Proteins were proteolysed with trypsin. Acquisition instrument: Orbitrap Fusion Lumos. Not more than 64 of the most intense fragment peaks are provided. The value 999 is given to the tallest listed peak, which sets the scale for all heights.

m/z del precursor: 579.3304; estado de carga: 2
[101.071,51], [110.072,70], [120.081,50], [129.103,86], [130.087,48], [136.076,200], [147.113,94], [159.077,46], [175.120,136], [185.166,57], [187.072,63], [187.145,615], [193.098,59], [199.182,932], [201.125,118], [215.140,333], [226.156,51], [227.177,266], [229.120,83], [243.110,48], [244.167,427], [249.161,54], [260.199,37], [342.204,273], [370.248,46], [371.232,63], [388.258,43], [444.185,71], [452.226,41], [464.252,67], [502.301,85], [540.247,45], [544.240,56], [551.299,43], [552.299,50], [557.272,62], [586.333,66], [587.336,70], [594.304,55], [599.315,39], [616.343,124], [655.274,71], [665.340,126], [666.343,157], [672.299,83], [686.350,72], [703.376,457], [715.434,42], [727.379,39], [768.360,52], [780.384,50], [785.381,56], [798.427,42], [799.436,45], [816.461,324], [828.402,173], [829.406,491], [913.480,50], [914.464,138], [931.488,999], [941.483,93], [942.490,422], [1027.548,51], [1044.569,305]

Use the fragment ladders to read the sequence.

Precursor m/z = 579.3304, charge = 2+, neutral mass = 1156.646 Da.

y series read C-terminus first; origin at water plus a proton (19.018):
y1 147.113: +128.095 = K
y2 260.199: +113.086 = L/I
y3 388.258: +128.059 = Q
y4 502.301: +114.043 = N
y5 616.343: +114.042 = N
y6 703.376: +87.033 = S
y7 816.461: +113.085 = L/I
y8 931.488: +115.027 = D
y9 1044.569: +113.081 = L/I
Spacing between the final y ion and MH+: 113.08 = L/I

b series | from N-terminus | start H+ (1.007):
b2 227.177: +226.170 = maybe L/I + L/I
b3 342.204: +115.027 = D

The assignment is ILDLSNNQLK, and calculation gives its mass as 1156.645 Da. Note that the steps do not separate L from I.

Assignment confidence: almost certain, 99%
Peak identities:
m/z 101.071: imm(Q)
m/z 129.103: y1-H2O
m/z 130.087: y1-NH3
m/z 147.113: y1
m/z 199.182: a2
m/z 201.125: int(LS)
m/z 227.177: b2
m/z 229.120: int(LD)
m/z 243.110: int(NQ)
m/z 260.199: y2
m/z 342.204: b3
m/z 370.248: y3-H2O
m/z 371.232: y3-NH3
m/z 388.258: y3
m/z 444.185: int(SNNQ)
m/z 502.301: y4
m/z 599.315: y5-NH3
m/z 616.343: y5
m/z 686.350: y6-NH3
m/z 703.376: y6
m/z 799.436: y7-NH3
m/z 816.461: y7
m/z 913.480: y8-H2O
m/z 914.464: y8-NH3
m/z 931.488: y8
m/z 1027.548: y9-NH3
m/z 1044.569: y9